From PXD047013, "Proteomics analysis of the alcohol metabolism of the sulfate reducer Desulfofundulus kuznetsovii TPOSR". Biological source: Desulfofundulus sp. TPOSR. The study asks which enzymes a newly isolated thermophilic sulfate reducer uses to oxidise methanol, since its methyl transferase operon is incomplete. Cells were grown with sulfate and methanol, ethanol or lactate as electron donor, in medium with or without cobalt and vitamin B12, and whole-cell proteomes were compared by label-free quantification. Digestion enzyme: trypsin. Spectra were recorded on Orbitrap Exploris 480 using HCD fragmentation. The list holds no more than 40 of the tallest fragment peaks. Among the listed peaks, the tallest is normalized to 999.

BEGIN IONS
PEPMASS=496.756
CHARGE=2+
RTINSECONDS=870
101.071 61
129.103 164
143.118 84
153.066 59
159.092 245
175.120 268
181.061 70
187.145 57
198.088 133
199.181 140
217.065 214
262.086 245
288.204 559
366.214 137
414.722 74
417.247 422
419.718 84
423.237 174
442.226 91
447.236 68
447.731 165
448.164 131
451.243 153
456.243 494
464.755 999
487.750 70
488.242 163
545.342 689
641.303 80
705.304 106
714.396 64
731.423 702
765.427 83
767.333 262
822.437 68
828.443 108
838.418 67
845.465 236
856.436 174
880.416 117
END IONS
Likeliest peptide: M(ox)NWKELR, probability 99%
Modified residues: oxidation on M1
Calculated monoisotopic mass: 991.4909 Da
Backbone bonds with an ion: 6 of 6
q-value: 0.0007
Observed mass: 991.497 Da
Interpreted peaks: y(1) (175.120); y(2) (288.204); y(3) (417.247); y(4) (545.342); y(5) (731.423); y(5)^2 (366.214); y(6) (845.465); y(6)^2 (423.237); b(2) (262.086); b(3) (448.164); b(5) (705.304); y(5)-NH3 (714.396); y(6)-NH3 (828.443); y(6)-NH3^2 (414.722); b(2)-CH4SO (198.088); b(5)-CH4SO (641.303); p-CH4SO^2 (464.755); p-H2O^2 (487.750); p-NH3^2 (488.242); imm W (159.092)